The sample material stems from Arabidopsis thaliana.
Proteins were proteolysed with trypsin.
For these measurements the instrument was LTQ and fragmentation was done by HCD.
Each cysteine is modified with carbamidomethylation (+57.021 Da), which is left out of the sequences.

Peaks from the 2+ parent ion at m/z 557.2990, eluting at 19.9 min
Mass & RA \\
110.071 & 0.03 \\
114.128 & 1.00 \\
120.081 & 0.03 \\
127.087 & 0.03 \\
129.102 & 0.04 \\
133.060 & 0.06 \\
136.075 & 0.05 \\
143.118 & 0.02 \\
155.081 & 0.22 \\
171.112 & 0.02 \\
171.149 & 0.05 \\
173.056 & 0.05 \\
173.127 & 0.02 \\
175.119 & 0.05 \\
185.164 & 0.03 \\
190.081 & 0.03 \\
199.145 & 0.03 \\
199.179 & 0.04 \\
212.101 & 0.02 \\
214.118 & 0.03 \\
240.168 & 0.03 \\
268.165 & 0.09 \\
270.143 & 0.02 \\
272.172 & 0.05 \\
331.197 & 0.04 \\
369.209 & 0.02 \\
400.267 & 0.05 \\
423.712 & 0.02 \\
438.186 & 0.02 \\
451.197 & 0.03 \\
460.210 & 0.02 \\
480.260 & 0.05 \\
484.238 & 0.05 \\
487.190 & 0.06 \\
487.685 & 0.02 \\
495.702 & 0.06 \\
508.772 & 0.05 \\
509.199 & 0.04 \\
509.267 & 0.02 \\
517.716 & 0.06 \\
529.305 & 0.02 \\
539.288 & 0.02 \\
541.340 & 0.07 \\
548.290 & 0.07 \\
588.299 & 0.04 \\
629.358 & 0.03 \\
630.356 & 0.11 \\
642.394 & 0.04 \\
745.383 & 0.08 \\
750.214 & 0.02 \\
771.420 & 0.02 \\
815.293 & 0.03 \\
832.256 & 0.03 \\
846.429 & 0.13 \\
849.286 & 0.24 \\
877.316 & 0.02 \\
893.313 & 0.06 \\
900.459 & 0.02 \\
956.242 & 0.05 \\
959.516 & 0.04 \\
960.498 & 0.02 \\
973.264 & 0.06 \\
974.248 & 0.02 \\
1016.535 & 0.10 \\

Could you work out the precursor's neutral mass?
1112.583 Da. Working: subtract the proton mass 1.00728 from the m/z, then multiply by 2.

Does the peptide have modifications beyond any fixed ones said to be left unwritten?
No modifications to list.

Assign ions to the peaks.
175.119  y1 +R
272.172  y2 +P
400.267  y3 +K
529.305  y4 +E
630.356  y5 +T
745.383  y6 +D
846.429  y7 +T
423.712  y7 2+
959.516  y8 +L
480.260  y8 2+
1016.535  y9 +G
508.772  y9 2+
155.081  b2 +PG
268.165  b3 +L
369.209  b4 +T
484.238  b5 +D
127.087  a2
240.168  a3
548.290  precursor-H2O 2+

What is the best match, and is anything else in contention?
PGLTDTEKPR
Certainty: 0.99

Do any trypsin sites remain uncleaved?
No missed cleavages.

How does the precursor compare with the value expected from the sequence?
Calc. m/z 557.2986, error +0.8 ppm.

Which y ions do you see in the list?
y1, y2, y3, y4, y5, y6, y7, y8 and y9.